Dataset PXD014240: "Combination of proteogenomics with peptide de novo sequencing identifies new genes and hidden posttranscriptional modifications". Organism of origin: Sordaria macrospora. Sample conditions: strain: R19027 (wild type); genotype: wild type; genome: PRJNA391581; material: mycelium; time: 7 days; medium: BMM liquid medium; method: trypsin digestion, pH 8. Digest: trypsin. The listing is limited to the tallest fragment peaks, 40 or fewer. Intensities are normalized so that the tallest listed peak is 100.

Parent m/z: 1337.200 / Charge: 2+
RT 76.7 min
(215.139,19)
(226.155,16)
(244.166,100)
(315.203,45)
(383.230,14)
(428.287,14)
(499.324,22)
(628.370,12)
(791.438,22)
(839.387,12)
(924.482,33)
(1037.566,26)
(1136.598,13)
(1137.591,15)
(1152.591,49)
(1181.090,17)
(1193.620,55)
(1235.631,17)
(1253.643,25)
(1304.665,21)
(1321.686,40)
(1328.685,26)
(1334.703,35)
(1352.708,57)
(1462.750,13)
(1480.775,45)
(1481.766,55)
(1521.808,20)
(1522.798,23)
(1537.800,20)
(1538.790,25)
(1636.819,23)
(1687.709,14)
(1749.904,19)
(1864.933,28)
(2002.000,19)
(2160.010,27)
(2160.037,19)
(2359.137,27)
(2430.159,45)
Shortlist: {"TLVSIGTHDLDTVQGPFTYEALAPK": "90%"}
PTMs: none
Formula: C121H189N29O39
Calculated monoisotopic mass: 2672.3697 Da
Intensity explained: 84%
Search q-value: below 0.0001
From protein: phenylalanine--tRNA ligase (SMACR_05125, A0A8S8ZUV8)
Taxon: Sordaria macrospora
Neutral mass: 2672.385 Da
Order not fixed by the main ion series: T1-L2, V3-I5, G6-T7, P16-T18, P24-K25
Annotation:
244.166,y2+ +PK
315.203,y3+ +A
428.287,y4+ +L
499.324,y5+ +A
628.370,y6+ +E
791.438,y7+ +Y
1136.598,y10+ +PFT
1193.620,y11+ +G
1321.686,y12+ +Q
1521.808,y14+ +TV
1636.819,y15+ +D
1749.904,y16+ +L
1864.933,y17+ +D
2002.000,y18+ +H
2160.037,y20+ +GT
215.139,b2+ +TL
924.482,b9+
1037.566,b10+ +L
1152.591,b11+ +D
1253.643,b12+ +T
1352.708,b13+ +V
1480.775,b14+ +Q
1537.800,b15+ +G
226.155,y2-H2O+
1304.665,y12-NH3+
383.230,b4-H2O+
1235.631,b12-H2O+
1334.703,b13-H2O+
1462.750,b14-H2O+
1328.685,precursor-NH3++
1481.766,b14+ isotope
1522.798,y14+ isotope